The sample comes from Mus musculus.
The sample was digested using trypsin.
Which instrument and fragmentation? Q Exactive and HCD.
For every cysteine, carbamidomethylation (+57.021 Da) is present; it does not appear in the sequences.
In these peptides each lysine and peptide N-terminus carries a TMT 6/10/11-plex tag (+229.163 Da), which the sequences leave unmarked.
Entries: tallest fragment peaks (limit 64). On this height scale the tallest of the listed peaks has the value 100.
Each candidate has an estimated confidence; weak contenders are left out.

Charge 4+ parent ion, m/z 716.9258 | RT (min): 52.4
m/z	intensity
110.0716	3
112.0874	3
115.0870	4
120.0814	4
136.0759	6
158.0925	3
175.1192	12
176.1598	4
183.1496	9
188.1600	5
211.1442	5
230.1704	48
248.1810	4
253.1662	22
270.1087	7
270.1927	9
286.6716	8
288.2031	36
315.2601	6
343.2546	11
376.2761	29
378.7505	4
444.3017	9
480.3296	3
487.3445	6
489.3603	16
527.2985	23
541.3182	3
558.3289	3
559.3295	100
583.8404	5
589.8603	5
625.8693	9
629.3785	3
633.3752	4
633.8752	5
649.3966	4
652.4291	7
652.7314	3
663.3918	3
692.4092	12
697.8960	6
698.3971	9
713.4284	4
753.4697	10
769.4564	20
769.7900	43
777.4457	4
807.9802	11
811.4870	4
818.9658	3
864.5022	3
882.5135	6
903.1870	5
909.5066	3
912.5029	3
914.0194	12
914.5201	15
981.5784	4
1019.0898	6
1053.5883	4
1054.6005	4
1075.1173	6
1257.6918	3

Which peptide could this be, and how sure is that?
LTDIRPIPDKEFVETYIK
Probability: 99%
Alternatives: n/a

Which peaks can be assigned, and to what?
| m/z | ion |
|---|---|
| 112.0874 | imm(R-NH3) |
| 120.0814 | imm(F) |
| 136.0759 | imm(Y) |
| 183.1496 | int. PI-CO |
| 211.1442 | int. PI |
| 230.1704 | tag ion |
| 270.1927 | int. IR |
| 315.2601 | a1 |
| 343.2546 | b1 |
| 376.2761 | y1 |
| 444.3017 | b2 |
| 480.3296 | int. IRPI |
| 489.3603 | y2 |
| 541.3182 | b3-H2O |
| 559.3295 | b3 |
| 625.8693 | b9²⁺ |
| 652.4291 | y3 |
| 753.4697 | y4 |
| 769.4564 | y15³⁺ |
| 769.7900 | y15³⁺ 13C |
| 807.9802 | y9²⁺ |
| 811.4870 | b5-NH3 |
| 864.5022 | y5-H2O |
| 882.5135 | y5 |
| 914.0194 | y11²⁺ |
| 914.5201 | y11²⁺ 13C |
| 981.5784 | y6 |
| 1019.0898 | y13²⁺ |
| 1257.6918 | y8 |

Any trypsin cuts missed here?
Cleavage was missed after K10, for a total of 1.

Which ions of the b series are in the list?
b1, b2, b3 and b9.

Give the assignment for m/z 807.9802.
Assignment for m/z 807.9802: y9²⁺, i.e. the last 9 residues (KEFVETYIK), charge 2+.